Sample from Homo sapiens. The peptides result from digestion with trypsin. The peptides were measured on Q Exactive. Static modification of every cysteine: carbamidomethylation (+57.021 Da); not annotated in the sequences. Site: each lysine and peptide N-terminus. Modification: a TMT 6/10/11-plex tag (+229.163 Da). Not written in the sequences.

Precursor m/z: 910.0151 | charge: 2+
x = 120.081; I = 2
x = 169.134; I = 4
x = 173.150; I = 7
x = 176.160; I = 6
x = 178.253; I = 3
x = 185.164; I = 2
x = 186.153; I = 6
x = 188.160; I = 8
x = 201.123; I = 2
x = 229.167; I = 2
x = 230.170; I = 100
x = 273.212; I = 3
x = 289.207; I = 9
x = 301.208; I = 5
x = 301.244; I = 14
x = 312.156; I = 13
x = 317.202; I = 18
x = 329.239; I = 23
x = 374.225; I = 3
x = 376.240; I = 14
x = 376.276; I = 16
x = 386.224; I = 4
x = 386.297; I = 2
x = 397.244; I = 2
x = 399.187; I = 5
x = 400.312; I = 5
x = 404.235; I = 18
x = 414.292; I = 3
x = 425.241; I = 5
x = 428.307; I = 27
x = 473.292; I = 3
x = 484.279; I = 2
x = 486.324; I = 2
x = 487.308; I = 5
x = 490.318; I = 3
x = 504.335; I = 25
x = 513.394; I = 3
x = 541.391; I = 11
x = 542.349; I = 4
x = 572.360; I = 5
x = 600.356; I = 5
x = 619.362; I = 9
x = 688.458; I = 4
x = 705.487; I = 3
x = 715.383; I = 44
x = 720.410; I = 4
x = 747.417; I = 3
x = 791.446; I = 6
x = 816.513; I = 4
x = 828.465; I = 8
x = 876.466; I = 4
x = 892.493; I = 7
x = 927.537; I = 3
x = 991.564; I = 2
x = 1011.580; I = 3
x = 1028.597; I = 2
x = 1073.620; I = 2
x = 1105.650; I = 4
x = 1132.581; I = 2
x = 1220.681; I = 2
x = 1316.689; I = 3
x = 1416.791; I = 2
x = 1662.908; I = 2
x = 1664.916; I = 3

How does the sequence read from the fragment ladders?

The precursor, m/z 910.0151 with charge state 2+, has neutral mass 1818.016 Da.

Series: y; read from: C-terminus; start: water plus a proton (19.018):
y1 376.276: +357.258 = K(+229.16)
y2 504.335: +128.059 = Q
y3 619.362: +115.027 = D
y4 720.410: +101.048 = T
y5 791.446: +71.036 = A
y6 892.493: +101.047 = T
y7 991.564: +99.071 = V
Intact peptide (MH+) less the final y ion: 827.46 = unidentified residues

With a proton (1.007) as the starting point, the b ladder from the N-terminus reads:
b1 317.202: +316.195 = S with the terminal +229.16
b2 404.235: +87.033 = S
b4 600.356: +196.121 = possibly P + V
b5 715.383: +115.027 = D
b6 828.465: +113.082 = L/I
b7 927.537: +99.072 = V

Sequence with mass gaps: SS[gap 196.121]DLVTATDQK. L stands for leucine or isoleucine, which have the same mass.

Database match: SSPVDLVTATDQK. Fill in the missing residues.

PV accounts for the 196.121 gap (calc. 196.121).
Calculated mass 1818.014 Da; observed 1818.016 Da.

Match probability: 0.99
Peak assignments: {"376.276": "y1", "504.335": "y2", "619.362": "y3", "720.410": "y4", "791.446": "y5", "892.493": "y6", "991.564": "y7", "317.202": "b1", "404.235": "b2", "600.356": "b4", "715.383": "b5", "828.465": "b6", "927.537": "b7", "486.324": "y2-H2O", "487.308": "y2-NH3", "386.224": "b2-H2O", "289.207": "a1", "376.240": "a2", "473.292": "a3", "572.360": "a4", "312.156": "PVD internal", "399.187": "SPVD internal", "425.241": "PVDL internal", "230.170": "cleaved tag"}